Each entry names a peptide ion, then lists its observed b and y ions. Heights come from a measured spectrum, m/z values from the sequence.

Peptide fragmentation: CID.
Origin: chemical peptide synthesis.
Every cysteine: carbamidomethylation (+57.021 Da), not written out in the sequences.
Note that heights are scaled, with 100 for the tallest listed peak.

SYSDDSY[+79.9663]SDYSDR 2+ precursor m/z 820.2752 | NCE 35
251.10:3 <b2>
290.15:8 <y2>
338.13:8 <b3>
371.65:3 <y6²⁺>
377.18:37 <y3>
453.16:5 <b4>
540.24:25 <y4>
568.19:11 <b5>
594.20:7 <y9²⁺>
651.71:6 <y10²⁺>
655.27:28 <y5>
695.23:100 <y11²⁺>
742.30:75 <y6>
898.25:17 <b7>
985.33:47 <y7>
1072.36:44 <y8>
1100.31:18 <b9>
1187.39:29 <y9>
1263.37:18 <b10>
1302.42:20 <y10>
1350.40:5 <b11>
1389.45:43 <y11>
1465.43:5 <b12>

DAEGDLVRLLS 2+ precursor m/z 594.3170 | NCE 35
219.13:2 <y2>
316.11:2 <b3>
332.22:1 <y3>
428.71:11 <b8²⁺>
485.25:45 <b9²⁺>
488.16:13 <b5>
501.28:3 <y9²⁺>
541.80:100 <b10²⁺>
587.39:4 <y5>
601.25:3 <b6>
700.31:12 <b7>
815.50:1 <y7>
856.42:10 <b8>
872.52:4 <y8>
969.50:30 <b9>
1082.58:1 <b10>

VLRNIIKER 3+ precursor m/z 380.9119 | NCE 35
175.12:23 <y1>
185.13:8 <b3²⁺>
213.16:5 <b2>
216.63:5 <y3²⁺>
242.16:2 <b4²⁺>
273.17:7 <y4²⁺>
298.70:10 <b5²⁺>
304.16:21 <y2>
329.72:4 <y5²⁺>
355.24:6 <b6²⁺>
369.26:35 <b3>
386.74:2 <y6²⁺>
419.29:3 <b7²⁺>
432.26:100 <y3>
464.79:19 <y7²⁺>
483.30:14 <b4>
483.81:10 <b8²⁺>
521.33:40 <y8²⁺>
545.34:16 <y4>
596.39:44 <b5>
709.47:9 <b6>

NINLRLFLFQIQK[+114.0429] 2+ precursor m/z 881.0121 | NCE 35
261.16:17 <y1>
342.18:2 <b3>
389.21:32 <y2>
455.26:3 <b4>
492.80:2 <b8²⁺>
502.30:35 <y3>
519.29:2 <y7²⁺>
566.34:4 <b9²⁺>
611.36:14 <b5>
630.36:30 <y4>
686.91:8 <b11²⁺>
724.45:17 <b6>
750.94:7 <b12²⁺>
767.45:15 <y11²⁺>
777.43:60 <y5>
823.99:100 <y12²⁺>
871.51:68 <b7>
890.51:15 <y6>
984.60:85 <b8>
1037.58:13 <y7>
1131.67:95 <b9>
1150.66:4 <y8>
1259.73:50 <b10>
1306.76:6 <y9>
1372.81:74 <b11>
1419.85:5 <y10>
1500.87:47 <b12>
1533.89:2 <y11>

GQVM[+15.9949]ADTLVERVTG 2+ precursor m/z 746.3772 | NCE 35
285.16:3 <b3>
387.23:2 <y7²⁺>
432.19:17 <b4>
503.23:6 <b5>
561.30:28 <y5>
604.30:3 <y11²⁺>
608.80:54 <b11²⁺>
618.26:8 <b6>
653.84:15 <y12²⁺>
658.34:52 <b12²⁺>
660.37:28 <y6>
708.86:100 <b13²⁺>
717.87:5 <y13²⁺>
719.30:7 <b7>
773.45:9 <y7>
832.39:16 <b8>
874.50:12 <y8>
931.46:19 <b9>
989.53:12 <y9>
1060.56:22 <y10>
1207.60:11 <y11>
1216.60:8 <b11>
1306.67:5 <y12>
1315.67:6 <b12>

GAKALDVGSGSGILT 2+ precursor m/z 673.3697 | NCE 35
233.15:13 <y2>
257.16:3 <b3>
328.20:4 <b4>
346.23:2 <y3>
356.70:2 <b8²⁺>
400.22:3 <b9²⁺>
403.26:2 <y4>
428.73:6 <b10²⁺>
441.28:30 <b5>
472.25:3 <b11²⁺>
490.29:4 <y5>
500.76:7 <b12²⁺>
547.31:10 <y6>
556.31:37 <b6>
557.30:44 <b13²⁺>
609.34:13 <y13²⁺>
613.84:81 <b14²⁺>
634.34:17 <y7>
644.86:8 <y14²⁺>
655.38:100 <b7>
691.36:45 <y8>
712.40:7 <b8>
790.43:26 <y9>
799.43:13 <b9>
856.45:7 <b10>
905.46:19 <y10>
943.48:8 <b11>
1000.51:7 <b12>
1018.54:4 <y11>
1089.58:7 <y12>
1113.59:57 <b13>
1226.67:3 <b14>

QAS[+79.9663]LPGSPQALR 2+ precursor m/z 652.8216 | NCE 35
200.10:1 <b2>
288.20:3 <y2>
336.20:2 <y6²⁺>
359.24:4 <y3>
364.71:21 <y7²⁺>
367.10:3 <b3>
413.23:17 <y8²⁺>
469.77:3 <y9²⁺>
480.19:5 <b4>
487.30:2 <y4>
553.27:2 <y10²⁺>
577.24:4 <b5>
584.35:25 <y5>
588.79:4 <y11²⁺>
634.26:18 <b6>
671.38:4 <y6>
721.29:2 <b7>
728.40:5 <y7>
818.34:2 <b8>
825.46:100 <y8>
938.54:3 <y9>
946.40:1 <b9>
1105.54:3 <y10>
1130.52:2 <b11>

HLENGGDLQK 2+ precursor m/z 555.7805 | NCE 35
251.15:55 <b2>
275.17:5 <y2>
276.13:3 <b5²⁺>
304.64:2 <b6²⁺>
309.17:2 <y6²⁺>
362.16:16 <b7²⁺>
380.19:7 <b3>
388.26:26 <y3>
418.70:3 <b8²⁺>
482.73:10 <b9²⁺>
487.25:5 <y9²⁺>
494.24:16 <b4>
503.28:12 <y4>
551.26:2 <b5>
608.28:3 <b6>
617.33:9 <y6>
723.31:43 <b7>
731.37:24 <y7>
836.39:12 <b8>
860.41:100 <y8>
964.45:24 <b9>
973.49:29 <y9>

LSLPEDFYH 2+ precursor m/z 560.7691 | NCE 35
201.12:4 <b2>
314.21:3 <b3>
319.14:2 <y2>
404.17:21 <y6²⁺>
460.71:55 <y7²⁺>
466.21:5 <y3>
504.23:1 <y8²⁺>
581.24:2 <y4>
655.33:2 <b6>
710.28:2 <y5>
802.40:2 <b7>
807.33:100 <y6>
920.41:10 <y7>
1007.45:3 <y8>

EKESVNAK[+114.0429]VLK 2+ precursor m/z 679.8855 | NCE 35
258.14:8 <b2>
260.20:13 <y2>
287.15:2 <b5²⁺>
359.27:14 <y3>
387.19:24 <b3>
474.22:4 <b4>
486.80:2 <y8²⁺>
550.29:3 <b9²⁺>
551.32:3 <y9²⁺>
573.29:11 <b5>
601.40:25 <y4>
606.83:15 <b10²⁺>
615.36:52 <y10²⁺>
672.44:37 <y5>
687.33:2 <b6>
758.37:4 <b7>
786.48:100 <y6>
885.55:29 <y7>
972.58:80 <y8>
1000.51:7 <b8>
1099.57:12 <b9>
1101.63:85 <y9>
1212.66:21 <b10>

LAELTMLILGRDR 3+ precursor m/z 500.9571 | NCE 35
185.13:10 <b2>
314.17:4 <b3>
365.22:2 <y6²⁺>
421.76:3 <y7²⁺>
427.26:4 <b4>
487.28:4 <y8²⁺>
537.81:16 <y9²⁺>
594.35:22 <y10²⁺>
658.87:100 <y11²⁺>
659.34:97 <b6>
694.39:46 <y12²⁺>

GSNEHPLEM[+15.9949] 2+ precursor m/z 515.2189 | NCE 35
166.05:31 <y1>
259.10:10 <b3>
263.11:22 <b5²⁺>
295.10:17 <y2>
388.15:6 <b4>
408.18:3 <y3>
432.70:15 <b8²⁺>
443.19:31 <y7²⁺>
486.71:13 <y8²⁺>
505.23:57 <y4>
525.21:34 <b5>
622.26:3 <b6>
642.29:20 <y5>
735.34:47 <b7>
771.33:9 <y6>
864.38:100 <b8>
885.38:13 <y7>

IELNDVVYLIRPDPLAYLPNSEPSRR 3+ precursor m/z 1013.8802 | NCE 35
471.74:3 <y8²⁺>
515.30:8 <y4>
528.28:3 <y9²⁺>
585.29:2 <b5>
645.33:5 <y11²⁺>
750.40:100 <y13²⁺>
770.92:2 <b13²⁺>
819.45:50 <b14²⁺>
856.44:6 <y15²⁺>
911.51:2 <b16²⁺>
934.49:26 <y16²⁺>
942.48:13 <y8>
946.49:3 <b8>
991.03:5 <y17²⁺>
993.04:5 <b17²⁺>
1047.58:2 <y18²⁺>
1055.56:2 <y9>
1129.11:8 <y19²⁺>
1178.64:8 <y20²⁺>
1198.65:2 <b21²⁺>
1218.62:2 <y10>
1228.18:5 <y21²⁺>
1285.69:2 <y22²⁺>
1289.66:2 <y11>
1328.76:6 <b11>
1342.71:6 <y23²⁺>
1399.25:6 <y24²⁺>
1433.26:6 <b25²⁺>
1499.80:6 <y13>
1540.84:69 <b13>

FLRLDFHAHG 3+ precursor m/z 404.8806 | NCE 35
209.13:4 <b3²⁺>
211.10:13 <y4²⁺>
213.10:5 <y2>
261.16:2 <b2>
284.14:100 <y3>
323.19:2 <b5²⁺>
396.72:6 <b6²⁺>
398.69:16 <y7²⁺>
421.19:8 <y4>
465.25:6 <b7²⁺>
476.74:12 <y8²⁺>
500.77:3 <b8²⁺>
533.28:17 <y9²⁺>
568.26:2 <y5>
569.30:4 <b9²⁺>
645.37:54 <b5>
792.44:2 <b6>